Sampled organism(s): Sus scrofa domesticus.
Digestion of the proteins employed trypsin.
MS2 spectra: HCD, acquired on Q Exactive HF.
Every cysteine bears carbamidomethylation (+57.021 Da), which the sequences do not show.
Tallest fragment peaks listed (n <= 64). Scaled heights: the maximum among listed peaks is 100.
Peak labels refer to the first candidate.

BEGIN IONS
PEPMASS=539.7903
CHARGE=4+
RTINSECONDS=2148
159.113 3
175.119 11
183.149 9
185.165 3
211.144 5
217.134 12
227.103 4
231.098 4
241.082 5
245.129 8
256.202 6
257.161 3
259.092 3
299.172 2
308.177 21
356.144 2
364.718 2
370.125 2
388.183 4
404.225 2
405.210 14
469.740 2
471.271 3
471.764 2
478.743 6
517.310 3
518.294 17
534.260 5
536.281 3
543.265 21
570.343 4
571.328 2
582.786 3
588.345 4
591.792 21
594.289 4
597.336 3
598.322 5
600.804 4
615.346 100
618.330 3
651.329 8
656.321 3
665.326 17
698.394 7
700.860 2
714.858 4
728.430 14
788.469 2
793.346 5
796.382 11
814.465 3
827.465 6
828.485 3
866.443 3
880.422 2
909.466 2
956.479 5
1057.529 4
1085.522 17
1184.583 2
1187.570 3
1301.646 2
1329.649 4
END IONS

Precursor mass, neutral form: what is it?
A neutral mass of 2155.132 Da follows from (m/z − 1.00728) × 4.

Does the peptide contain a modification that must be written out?
No, none to report.

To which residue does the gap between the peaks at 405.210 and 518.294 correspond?
The gap equals 113.084 and corresponds to leucine or isoleucine (L/I), which has a residue mass of 113.084.

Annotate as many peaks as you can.
175.119 = y_1, 183.149 = internal LP-CO, 211.144 = internal LP, 217.134 = internal PF-CO, 227.103 = internal EP, 231.098 = internal TE, 241.082 = internal EE-H2O, 245.129 = internal PF, 259.092 = internal EE, 299.172 = y_5-H2O^2, 308.177 = y_5^2, 356.144 = internal EEP, 364.718 = y_6^2, 388.183 = y_3-NH3, 405.210 = y_3, 469.740 = b_8-H2O^2, 471.271 = b_4, 478.743 = b_8^2, 518.294 = y_4, 534.260 = b_9-H2O^2, 543.265 = b_9^2, 582.786 = b_10-H2O^2, 591.792 = b_10^2, 597.336 = y_5-H2O, 598.322 = y_5-NH3, 615.346 = y_5, 618.330 = b_16^3, 656.321 = b_11-H2O^2, 665.326 = b_11^2, 698.394 = b_6, 714.858 = b_12^2, 728.430 = y_6, 956.479 = b_8, 1057.529 = a_9, 1085.522 = b_9, 1301.646 = a_11, 1329.649 = b_11

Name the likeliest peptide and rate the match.
RKGEVQEEEPFVLPLTER
Estimated confidence: secure, 99%
Other contenders: n/a

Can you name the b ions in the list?
b4, b6, b8, b9, b10, b11, b12 and b16.

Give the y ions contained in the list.
y1, y3, y4, y5 and y6.

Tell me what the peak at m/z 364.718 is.
The signal at m/z 364.718 corresponds to y_6^2, namely the last 6 residues (LPLTER), charge 2+.

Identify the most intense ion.
m/z 615.346 represents y_5, namely the last 5 residues (PLTER), charge 1+.